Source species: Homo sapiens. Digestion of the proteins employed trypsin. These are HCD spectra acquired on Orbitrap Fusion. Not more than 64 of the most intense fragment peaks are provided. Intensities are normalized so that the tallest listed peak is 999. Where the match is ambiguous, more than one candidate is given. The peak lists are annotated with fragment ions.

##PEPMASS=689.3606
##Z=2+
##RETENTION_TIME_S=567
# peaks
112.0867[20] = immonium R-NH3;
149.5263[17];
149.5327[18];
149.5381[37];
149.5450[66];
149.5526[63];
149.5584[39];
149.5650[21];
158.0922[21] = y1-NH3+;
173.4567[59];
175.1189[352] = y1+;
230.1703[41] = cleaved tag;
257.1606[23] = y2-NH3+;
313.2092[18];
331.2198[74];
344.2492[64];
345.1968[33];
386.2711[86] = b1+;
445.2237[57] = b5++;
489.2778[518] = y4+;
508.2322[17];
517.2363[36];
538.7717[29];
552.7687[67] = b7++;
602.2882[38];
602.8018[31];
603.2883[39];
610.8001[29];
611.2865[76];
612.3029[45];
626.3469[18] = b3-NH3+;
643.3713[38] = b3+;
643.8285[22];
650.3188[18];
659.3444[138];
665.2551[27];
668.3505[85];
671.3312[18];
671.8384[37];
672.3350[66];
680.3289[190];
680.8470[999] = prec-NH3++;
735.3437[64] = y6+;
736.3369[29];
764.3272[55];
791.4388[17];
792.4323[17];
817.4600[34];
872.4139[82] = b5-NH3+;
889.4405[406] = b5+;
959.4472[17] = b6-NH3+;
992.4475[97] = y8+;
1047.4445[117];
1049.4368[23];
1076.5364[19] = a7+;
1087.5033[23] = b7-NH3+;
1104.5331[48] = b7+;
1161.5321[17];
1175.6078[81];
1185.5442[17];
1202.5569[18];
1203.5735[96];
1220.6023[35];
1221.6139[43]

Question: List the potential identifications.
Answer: [TMT6plex]-RQEMDSQVR
ID confidence: secure, 98%
Other candidates: none in contention